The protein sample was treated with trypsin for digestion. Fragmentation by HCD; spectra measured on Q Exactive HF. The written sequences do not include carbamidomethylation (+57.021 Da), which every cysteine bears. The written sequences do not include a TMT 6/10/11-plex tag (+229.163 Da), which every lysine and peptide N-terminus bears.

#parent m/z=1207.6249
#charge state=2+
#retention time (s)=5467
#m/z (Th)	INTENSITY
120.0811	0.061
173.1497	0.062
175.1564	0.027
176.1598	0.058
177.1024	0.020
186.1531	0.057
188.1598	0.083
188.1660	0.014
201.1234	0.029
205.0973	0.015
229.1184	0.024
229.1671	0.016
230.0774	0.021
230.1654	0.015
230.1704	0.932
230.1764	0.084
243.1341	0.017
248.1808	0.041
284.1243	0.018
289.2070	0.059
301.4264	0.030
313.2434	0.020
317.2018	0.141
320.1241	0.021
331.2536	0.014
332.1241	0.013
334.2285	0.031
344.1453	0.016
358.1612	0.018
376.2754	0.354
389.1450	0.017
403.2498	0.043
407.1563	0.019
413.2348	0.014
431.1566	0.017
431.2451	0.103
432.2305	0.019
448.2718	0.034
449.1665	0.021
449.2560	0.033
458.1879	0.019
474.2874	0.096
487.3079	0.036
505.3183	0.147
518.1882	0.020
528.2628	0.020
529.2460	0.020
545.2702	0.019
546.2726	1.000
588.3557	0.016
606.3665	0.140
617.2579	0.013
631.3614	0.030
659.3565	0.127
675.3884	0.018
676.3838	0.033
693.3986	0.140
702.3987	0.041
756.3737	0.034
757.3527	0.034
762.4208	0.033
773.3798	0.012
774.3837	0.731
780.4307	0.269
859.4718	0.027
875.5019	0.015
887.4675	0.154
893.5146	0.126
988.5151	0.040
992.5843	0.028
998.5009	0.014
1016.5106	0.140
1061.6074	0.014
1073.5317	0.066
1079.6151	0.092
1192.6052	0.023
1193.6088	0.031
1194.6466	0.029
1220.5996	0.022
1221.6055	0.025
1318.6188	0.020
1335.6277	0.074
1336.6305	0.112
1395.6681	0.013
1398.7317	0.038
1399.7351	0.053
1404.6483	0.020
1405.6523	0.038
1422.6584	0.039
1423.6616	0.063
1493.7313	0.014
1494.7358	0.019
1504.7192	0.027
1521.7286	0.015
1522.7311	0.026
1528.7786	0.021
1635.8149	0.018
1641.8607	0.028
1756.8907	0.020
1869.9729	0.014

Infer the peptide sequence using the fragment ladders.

The precursor, m/z 1207.6249 with charge state 2+, has neutral mass 2413.235 Da.

y ions, from the C-terminus, starting at water plus a proton (19.018):
y1 376.2754: +357.2576 = K(+229.16)
y2 505.3183: +129.0429 = E
y3 606.3665: +101.0482 = T
y4 693.3986: +87.0321 = S
y5 780.4307: +87.0321 = S
y6 893.5146: +113.0839 = L/I
y7 992.5843: +99.0697 = V
y8 1079.6151: +87.0308 = S
y9 1194.6466: +115.0315 = D
y11 1398.7317: +204.0851 = a gap consistent with F + G
Gap from the last y ion to MH+: 1015.51 = a stretch of undetermined residues

b ions in order from the N-terminus, measured from a proton (1.007):
b1 317.2018: +316.1945 = S with the terminal +229.16
b2 431.2451: +114.0433 = N
b3 546.2726: +115.0275 = D
b4 659.3565: +113.0839 = L/I
b5 774.3837: +115.0272 = D
b6 887.4675: +113.0838 = L/I
b7 1016.5106: +129.0431 = E
b8 1073.5317: +57.0211 = G
b9 1220.5996: +147.0679 = F
b10 1335.6277: +115.0281 = D
b11 1422.6584: +87.0307 = S
b12 1521.7286: +99.0702 = V

The matched peptide reads SNDIDLEGFDSVISSTEK and has a calculated mass of 2413.227 Da. Caveat: nothing in these steps tells L from I.

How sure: very high
Explained peaks: 546.2726 b3 | 230.1704 intact tag | 774.3837 b5 | 376.2754 y1 | 780.4307 y5 | 887.4675 b6 | 505.3183 y2 | 317.2018 b1 | 1016.5106 b7 | 693.3986 y4 | 606.3665 y3 | 659.3565 b4 | 893.5146 y6 | 1336.6305 b10 M+1 | 431.2451 b2 | 1079.6151 y8 | 1335.6277 b10 | 1073.5317 b8 | 1423.6616 b11 M+1 | 120.0811 F immonium | 289.2070 a1 | 1399.7351 y11 M+1 | 403.2498 a2 | 988.5151 a7 | 1422.6584 b11 | 1398.7317 y11 | 487.3079 y2-H2O | 757.3527 b5-NH3 | 756.3737 b5-H2O | 762.4208 y5-H2O | 1193.6088 a9 M+1 | 631.3614 a4 | 201.1234 IS internal | 1194.6466 y9 | 992.5843 y7 | 859.4718 a6 | 1522.7311 b12 M+1 | 1221.6055 b9 M+1 | 229.1184 DI internal | 1192.6052 a9 | 1220.5996 b9 | 320.1241 GFD internal | 230.0774 ND internal | 449.1665 EGFD internal | 1404.6483 b11-H2O | 528.2628 b3-H2O | 177.1024 GF-CO internal | 529.2460 b3-NH3 | 1494.7358 a12 M+1 | 458.1879 NDID internal | 407.1563 GFDS internal | 358.1612 DLE internal | 675.3884 y4-H2O | 243.1341 LE internal | 588.3557 y3-H2O | 344.1453 DID internal | 875.5019 y6-H2O | 205.0973 GF internal | 1521.7286 b12 | 998.5009 b7-H2O | 1061.6074 y8-H2O | 413.2348 b2-H2O | 1493.7313 a12